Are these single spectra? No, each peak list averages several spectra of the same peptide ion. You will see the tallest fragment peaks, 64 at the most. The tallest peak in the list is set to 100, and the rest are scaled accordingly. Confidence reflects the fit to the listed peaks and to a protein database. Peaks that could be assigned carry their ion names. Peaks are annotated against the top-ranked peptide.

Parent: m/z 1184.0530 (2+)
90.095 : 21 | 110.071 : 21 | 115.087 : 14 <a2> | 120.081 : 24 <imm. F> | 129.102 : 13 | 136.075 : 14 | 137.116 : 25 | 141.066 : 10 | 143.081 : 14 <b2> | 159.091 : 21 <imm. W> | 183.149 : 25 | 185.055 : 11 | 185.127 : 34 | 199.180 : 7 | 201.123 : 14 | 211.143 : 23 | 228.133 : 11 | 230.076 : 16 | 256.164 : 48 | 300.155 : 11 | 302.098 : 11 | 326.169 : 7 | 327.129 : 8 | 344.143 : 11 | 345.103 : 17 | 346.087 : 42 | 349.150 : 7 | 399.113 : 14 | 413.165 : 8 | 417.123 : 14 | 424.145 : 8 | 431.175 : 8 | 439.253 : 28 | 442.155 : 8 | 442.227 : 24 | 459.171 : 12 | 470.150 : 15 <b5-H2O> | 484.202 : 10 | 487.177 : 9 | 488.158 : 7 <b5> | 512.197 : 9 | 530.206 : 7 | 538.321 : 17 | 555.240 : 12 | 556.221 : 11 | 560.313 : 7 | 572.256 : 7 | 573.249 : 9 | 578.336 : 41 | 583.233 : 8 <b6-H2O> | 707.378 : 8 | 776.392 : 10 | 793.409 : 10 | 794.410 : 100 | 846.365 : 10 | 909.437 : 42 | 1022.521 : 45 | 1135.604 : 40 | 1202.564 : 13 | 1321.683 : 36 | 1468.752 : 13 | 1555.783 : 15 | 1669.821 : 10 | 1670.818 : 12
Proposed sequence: AAN[+0.9840]DDLLNSFWLLDSEK[+0.9840]GEAR[+0.9840] 0.40 / AANDDLLN[+0.9840]SFWLLDSEK[+0.9840]GEAR[+0.9840] 0.15
Localization is not certain.

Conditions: The sample was taken from Escherichia coli. MS/MS fragmentation: HCD.